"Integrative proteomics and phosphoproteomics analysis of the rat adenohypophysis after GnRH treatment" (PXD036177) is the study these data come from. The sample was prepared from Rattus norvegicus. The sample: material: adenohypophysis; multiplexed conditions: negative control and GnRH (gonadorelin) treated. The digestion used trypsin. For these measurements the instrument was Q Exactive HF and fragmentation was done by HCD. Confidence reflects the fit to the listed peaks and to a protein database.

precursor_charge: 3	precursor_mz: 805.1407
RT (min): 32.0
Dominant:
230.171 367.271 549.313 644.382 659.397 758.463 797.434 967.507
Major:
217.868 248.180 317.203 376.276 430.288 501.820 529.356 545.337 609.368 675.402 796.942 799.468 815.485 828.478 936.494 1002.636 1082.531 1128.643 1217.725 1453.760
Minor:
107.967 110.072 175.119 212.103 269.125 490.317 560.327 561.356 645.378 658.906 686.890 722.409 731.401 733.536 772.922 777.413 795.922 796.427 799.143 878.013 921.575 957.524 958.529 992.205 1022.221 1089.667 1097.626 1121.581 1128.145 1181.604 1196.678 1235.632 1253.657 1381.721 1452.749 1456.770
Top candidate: [+229.1629]-GVSSVVGPNAVGASPGDK[+229.1629]K[+229.1629] (almost certain)
Mods: a TMT 6/10/11-plex tag on the N-terminus, a TMT 6/10/11-plex tag on K18 and a TMT 6/10/11-plex tag on K19
Elemental formula: C97[13C]12H184N25[15N]3O32
Calculated mass: 2412.3945 Da
Mass error: +2.4 ppm
Matched intensity: 43%
Bonds covered: 10 of 18
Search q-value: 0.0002
Protein: DIS3-like exonuclease 2 (Dis3l2, A0A0G2K6W6)
Observed mass: 2412.400 Da
Order taken from the database: G1-S4, P8-A10, G12-A13, P15-D17
Fragment annotation: 230.171 [cleaved tag], 269.125 [internal-GPN], 367.271 [y2(2+)], 376.276 [y1], 501.820 [y5(2+)], 545.337 [y6(2+)], 560.327 [b4], 609.368 [y8(2+)], 658.906 [y9(2+)], 659.397 [b5], 733.536 [y2], 758.463 [b6], 799.143 [precursor-H2O(3+)], 799.468 [precursor-NH3(3+)], 815.485 [b7], 828.478 [y13(2+)], 878.013 [y14(2+)], 1002.636 [y5], 1089.667 [y6], 1097.626 [b10], 1196.678 [b11], 1217.725 [y8]